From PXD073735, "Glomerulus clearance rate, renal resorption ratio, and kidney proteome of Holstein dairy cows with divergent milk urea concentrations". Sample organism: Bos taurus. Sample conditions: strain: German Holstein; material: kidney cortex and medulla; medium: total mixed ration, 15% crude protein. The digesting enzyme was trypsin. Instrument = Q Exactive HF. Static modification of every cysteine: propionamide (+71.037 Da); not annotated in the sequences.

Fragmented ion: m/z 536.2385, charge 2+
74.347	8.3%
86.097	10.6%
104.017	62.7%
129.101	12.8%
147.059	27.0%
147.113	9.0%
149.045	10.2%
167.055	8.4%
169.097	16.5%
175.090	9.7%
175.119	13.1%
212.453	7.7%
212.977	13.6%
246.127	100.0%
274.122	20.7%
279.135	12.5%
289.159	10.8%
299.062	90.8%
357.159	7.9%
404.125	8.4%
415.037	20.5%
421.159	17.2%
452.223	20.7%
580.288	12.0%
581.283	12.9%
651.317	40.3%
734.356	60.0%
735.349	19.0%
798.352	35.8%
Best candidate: CVM(ox)AQYNR, very strong, 99%
Modified residues: oxidation on M3
Monoisotopic mass: 1070.4637 Da
Precursor error: -1.2 ppm
Backbone bonds with an ion: 6 of 7
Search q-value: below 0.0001
From protein: Stress-induced-phosphoprotein 1 (STIP1, Q3ZBZ8)
Position in protein: 471-478
Organism: Bos taurus
Precursor neutral mass: 1070.462 Da
Order taken from the database: C1-V2
Interpreted peaks: {"a1": 147.06, "y1": 175.12, "a2": 246.13, "b2": 274.12, "y2": 289.16, "b3-CH4SO": 357.16, "b3": 421.16, "y3": 452.22, "y4": 580.29, "y5": 651.32, "y6-CH4SO": 734.36, "y6": 798.35}